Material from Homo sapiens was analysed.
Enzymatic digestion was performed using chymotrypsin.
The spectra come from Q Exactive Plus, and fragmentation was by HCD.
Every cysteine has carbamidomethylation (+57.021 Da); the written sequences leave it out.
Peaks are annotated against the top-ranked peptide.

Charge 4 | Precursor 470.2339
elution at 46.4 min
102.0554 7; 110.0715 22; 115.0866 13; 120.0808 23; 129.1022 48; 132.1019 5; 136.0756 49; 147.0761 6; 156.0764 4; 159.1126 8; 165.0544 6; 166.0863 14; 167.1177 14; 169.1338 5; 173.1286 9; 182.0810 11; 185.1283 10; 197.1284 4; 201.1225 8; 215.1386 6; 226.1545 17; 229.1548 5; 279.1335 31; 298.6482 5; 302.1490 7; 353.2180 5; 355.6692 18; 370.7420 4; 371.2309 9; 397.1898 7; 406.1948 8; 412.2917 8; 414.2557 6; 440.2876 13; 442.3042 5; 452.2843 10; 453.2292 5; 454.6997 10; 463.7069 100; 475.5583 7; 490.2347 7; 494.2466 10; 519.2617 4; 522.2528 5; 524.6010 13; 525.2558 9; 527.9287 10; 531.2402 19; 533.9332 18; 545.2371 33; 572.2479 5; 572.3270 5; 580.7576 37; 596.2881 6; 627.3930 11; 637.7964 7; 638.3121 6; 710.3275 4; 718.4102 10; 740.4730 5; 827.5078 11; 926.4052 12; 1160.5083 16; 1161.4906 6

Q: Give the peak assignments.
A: 463.7069: b9++, 136.0756: imm Y, 580.7576: b11++, 545.2371: b10++, 279.1335: y2, 110.0715: imm H, 355.6692: b7++, 533.9332: b15+++, 226.1545: PK internal, 1160.5083: b11, 440.2876: PKLT internal, 926.4052: b9, 182.0810: y1, 454.6997: b9-H2O++, 718.4102: y6, 525.2558: b5, 406.1948: b8++, 397.1898: b8-H2O++, 596.2881: b6, 147.0761: a2, 215.1386: LT internal, 298.6482: b6++, 572.2479: b11-NH3++, 197.1284: LT-H2O internal, 710.3275: b7

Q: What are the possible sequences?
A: SSGRHANTDYAPKLTPY (firm)

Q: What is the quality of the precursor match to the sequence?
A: Since the calculated m/z is 470.2340, the error works out to -0.1 ppm.

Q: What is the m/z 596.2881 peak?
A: What appears at m/z 596.2881 is b6, namely the first 6 residues (SSGRHA), charge 1+.